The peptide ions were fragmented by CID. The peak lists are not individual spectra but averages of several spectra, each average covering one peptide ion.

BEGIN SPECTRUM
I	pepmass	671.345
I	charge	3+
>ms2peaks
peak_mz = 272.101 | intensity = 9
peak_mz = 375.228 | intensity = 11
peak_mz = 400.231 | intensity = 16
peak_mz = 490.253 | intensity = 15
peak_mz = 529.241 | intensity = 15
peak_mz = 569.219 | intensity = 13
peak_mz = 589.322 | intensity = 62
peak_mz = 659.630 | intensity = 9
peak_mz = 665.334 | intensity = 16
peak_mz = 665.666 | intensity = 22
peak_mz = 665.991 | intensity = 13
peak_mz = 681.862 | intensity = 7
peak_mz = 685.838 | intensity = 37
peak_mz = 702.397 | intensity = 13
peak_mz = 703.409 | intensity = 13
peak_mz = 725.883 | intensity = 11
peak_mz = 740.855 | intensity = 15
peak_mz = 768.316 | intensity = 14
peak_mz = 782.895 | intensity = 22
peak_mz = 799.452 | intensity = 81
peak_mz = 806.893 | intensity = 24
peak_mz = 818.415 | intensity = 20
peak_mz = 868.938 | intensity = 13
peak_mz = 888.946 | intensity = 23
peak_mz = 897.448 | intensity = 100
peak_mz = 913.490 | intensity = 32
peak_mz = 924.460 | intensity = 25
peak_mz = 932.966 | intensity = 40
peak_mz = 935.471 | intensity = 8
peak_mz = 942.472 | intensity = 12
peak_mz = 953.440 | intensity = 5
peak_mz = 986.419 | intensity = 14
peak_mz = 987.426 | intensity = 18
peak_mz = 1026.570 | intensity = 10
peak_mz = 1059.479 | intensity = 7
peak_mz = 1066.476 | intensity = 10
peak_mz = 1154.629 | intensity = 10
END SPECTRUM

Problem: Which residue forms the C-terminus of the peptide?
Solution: Arginine, written R.

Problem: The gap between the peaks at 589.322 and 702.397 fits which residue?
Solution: Here the gap is 113.075, a match for leucine or isoleucine (L/I) with its residue mass of 113.084.

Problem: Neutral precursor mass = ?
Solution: A neutral mass of 2011.013 Da follows from (m/z − 1.00728) × 3.

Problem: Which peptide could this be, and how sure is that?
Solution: FAGTADSHAQINPIVDSIR (high)

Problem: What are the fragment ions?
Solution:
- 375.228: y3
- 400.231: y7(2+)
- 490.253: y4
- 589.322: y5
- 665.334: p-H2O(3+)
- 665.666: p-NH3(3+)
- 665.991: p-NH3(3+)+i
- 681.862: y12(2+)
- 702.397: y6
- 782.895: y14(2+)
- 799.452: y7
- 818.415: y15(2+)
- 868.938: y16(2+)
- 888.946: y17-NH3(2+)
- 897.448: y17(2+)
- 913.490: y8
- 924.460: y18-NH3(2+)
- 932.966: y18(2+)
- 986.419: b10
- 1026.570: y9
- 1154.629: y10

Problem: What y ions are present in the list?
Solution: y3, y4, y5, y6, y7, y8, y9, y10, y12, y14, y15, y16, y17 and y18.

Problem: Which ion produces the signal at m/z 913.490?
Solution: m/z 913.490 is due to y8, that is, the last 8 residues (NPIVDSIR), charge 1+.

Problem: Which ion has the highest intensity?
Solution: For m/z 897.448, the assignment is y17(2+): the last 17 residues (GTADSHAQINPIVDSIR), charge 2+.